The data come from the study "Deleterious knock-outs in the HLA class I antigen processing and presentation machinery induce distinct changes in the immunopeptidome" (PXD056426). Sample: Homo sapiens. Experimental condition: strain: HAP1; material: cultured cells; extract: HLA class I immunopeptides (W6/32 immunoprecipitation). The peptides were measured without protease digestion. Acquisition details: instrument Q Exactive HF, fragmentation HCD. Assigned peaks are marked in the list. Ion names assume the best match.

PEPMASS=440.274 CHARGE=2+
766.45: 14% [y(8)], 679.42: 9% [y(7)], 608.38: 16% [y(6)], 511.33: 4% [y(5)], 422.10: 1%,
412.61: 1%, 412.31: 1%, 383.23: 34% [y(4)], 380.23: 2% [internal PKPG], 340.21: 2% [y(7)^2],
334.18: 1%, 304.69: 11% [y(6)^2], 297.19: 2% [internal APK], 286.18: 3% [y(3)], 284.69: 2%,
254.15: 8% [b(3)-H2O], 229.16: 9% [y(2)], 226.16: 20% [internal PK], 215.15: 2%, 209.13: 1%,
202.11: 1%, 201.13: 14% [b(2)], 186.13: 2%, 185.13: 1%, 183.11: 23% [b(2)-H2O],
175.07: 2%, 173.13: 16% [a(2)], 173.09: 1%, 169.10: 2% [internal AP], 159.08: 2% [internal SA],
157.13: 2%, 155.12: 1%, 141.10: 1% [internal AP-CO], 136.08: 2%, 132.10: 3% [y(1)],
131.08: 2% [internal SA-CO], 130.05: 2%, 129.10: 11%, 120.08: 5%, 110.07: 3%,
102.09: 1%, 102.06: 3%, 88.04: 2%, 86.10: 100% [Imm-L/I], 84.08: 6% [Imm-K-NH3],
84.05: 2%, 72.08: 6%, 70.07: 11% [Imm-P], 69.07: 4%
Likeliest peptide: ISAPKPGPL - 99%
Modified residues: none
Matched intensity: 84%
Bond coverage: 8 of 8
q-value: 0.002
Source protein: Cytoskeleton-associated protein 5 (CKAP5, Q14008)
Protein's organism: Homo sapiens
Precursor neutral mass: 878.533 Da